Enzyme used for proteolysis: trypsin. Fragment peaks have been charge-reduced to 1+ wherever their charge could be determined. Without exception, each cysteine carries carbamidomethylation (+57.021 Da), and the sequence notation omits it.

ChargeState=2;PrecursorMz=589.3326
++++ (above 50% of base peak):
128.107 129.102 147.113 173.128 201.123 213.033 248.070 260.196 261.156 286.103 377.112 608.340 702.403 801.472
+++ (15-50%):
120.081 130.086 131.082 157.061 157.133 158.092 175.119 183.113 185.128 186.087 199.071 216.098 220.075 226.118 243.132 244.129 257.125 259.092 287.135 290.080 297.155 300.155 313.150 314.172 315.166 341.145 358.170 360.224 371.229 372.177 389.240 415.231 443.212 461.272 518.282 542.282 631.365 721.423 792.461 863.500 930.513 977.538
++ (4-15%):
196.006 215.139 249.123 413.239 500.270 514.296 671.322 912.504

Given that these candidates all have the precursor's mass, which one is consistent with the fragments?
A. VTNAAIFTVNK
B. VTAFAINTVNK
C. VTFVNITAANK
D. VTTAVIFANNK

Candidate A. Compare the matched b and y ions: 11 for A, 6 for B, 4 for C and 5 for D.

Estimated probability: 99%
What each peak is:
120.081 immonium F
129.102 y1-H2O
130.086 y1-NH3
147.113 y1
173.128 a2
183.113 b2-H2O
201.123 b2
244.129 y2-NH3
257.125 int. NAA
261.156 y2
287.135 int. TNA
297.155 b3-H2O
315.166 b3
358.170 int. TNAA
360.224 y3
461.272 y4
608.340 y5
721.423 y6
792.461 y7
863.500 y8
977.538 y9